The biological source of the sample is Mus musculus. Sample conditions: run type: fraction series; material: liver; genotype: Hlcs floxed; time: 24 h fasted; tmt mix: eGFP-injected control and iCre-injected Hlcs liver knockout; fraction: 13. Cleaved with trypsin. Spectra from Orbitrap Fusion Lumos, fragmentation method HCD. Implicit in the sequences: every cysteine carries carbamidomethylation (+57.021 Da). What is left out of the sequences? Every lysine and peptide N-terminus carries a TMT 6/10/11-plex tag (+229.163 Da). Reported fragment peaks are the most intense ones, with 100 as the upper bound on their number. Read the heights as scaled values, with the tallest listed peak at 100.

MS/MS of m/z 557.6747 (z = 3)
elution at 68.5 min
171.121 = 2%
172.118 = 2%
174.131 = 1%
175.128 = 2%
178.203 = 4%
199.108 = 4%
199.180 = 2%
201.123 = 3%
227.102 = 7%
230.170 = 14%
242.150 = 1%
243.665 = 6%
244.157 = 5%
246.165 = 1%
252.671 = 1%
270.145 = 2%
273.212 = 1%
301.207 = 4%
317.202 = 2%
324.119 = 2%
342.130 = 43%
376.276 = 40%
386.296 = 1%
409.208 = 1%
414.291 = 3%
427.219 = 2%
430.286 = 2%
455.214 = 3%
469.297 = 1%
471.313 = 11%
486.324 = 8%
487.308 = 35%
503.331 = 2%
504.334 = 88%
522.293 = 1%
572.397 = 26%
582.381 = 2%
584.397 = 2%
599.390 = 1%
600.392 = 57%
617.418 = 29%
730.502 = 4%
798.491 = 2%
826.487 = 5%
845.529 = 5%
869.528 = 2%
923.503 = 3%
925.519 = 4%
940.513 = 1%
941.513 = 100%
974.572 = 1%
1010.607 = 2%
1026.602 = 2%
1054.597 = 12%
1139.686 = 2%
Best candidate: AIGLP(+15.99)EDLIQK (35%)
Matched peaks:
- 230.17: tag ion
- 242.15: internal IQ
- 244.16: y2-NH3++
- 252.67: y2++
- 273.21: a1
- 301.21: b1
- 376.28: y1
- 386.30: a2
- 414.29: b2
- 471.31: b3
- 486.32: y2-H2O
- 487.31: y2-NH3
- 504.33: y2
- 584.40: b4
- 600.39: y3-NH3
- 617.42: y3
- 730.50: y4
- 798.49: a6
- 826.49: b6
- 845.53: y5
- 923.50: b7-H2O
- 941.51: b7
- 974.57: y6
- 1026.60: a8
- 1054.60: b8